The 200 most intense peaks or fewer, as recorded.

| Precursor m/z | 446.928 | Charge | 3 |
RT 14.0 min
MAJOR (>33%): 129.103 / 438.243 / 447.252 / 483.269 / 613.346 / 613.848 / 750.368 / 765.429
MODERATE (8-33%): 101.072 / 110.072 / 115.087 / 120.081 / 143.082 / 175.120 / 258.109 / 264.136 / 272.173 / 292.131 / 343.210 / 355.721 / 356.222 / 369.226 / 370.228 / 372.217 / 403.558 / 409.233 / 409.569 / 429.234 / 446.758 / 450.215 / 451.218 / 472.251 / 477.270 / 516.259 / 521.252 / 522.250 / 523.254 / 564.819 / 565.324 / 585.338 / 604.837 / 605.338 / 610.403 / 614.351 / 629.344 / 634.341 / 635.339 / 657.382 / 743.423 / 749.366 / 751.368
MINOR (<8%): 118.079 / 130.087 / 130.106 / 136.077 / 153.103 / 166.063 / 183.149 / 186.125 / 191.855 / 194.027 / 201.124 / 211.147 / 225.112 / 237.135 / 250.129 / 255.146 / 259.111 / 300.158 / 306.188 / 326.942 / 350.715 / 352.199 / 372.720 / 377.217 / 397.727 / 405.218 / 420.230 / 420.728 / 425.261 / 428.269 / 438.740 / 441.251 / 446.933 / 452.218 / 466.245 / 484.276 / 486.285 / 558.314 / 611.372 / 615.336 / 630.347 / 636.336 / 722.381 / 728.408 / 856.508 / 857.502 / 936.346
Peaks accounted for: 175.120 (y1), 272.173 (y2), 369.226 (y3), 483.269 (y4), 611.372 (y5), 306.188 (y5++), 355.721 (y6++), 564.819 (y9++), 613.346 (y10++), 409.233 (y10+++), 211.147 (b2), 629.344 (b5), 728.408 (b6), 856.508 (b7), 255.146 (y2-NH3), 352.199 (y3-NH3), 466.245 (y4-NH3), 604.837 (y10-NH3++), 477.270 (b8-NH3++), 183.149 (a2), 441.251 (prec-NH3+++), 516.259 (internal PFRD), 743.423 (internal PFRDVK), 120.081 (immonium F), 356.222 (y6++ isotope), 370.228 (y3 isotope), 409.569 (y10+++ isotope), 484.276 (y4 isotope), 565.324 (y9++ isotope), 605.338 (y10-NH3++ isotope), 613.848 (y10++ isotope), 614.351 (y10++ 2nd isotope), 630.347 (b5 isotope)
Top candidate: LPFRDVKNPPR (confident, 99%)
Modifications: none
Elemental formula: C61H99N19O15
Calculated monoisotopic mass: 1337.7568 Da
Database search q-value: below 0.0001
Stretches of unproven order: F3-D5

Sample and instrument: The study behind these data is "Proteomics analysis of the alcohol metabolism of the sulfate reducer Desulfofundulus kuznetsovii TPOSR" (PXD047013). The sample originates from Desulfofundulus sp. TPOSR. Experimental condition: strain: TPOSR (DSM 110707); genome: GCF_011393055.1; material: cells; treatment: lactate (20 mM) as electron donor; time: mid-exponential phase. Digestion: trypsin. Note that the data were acquired on Orbitrap Exploris 480 with HCD fragmentation.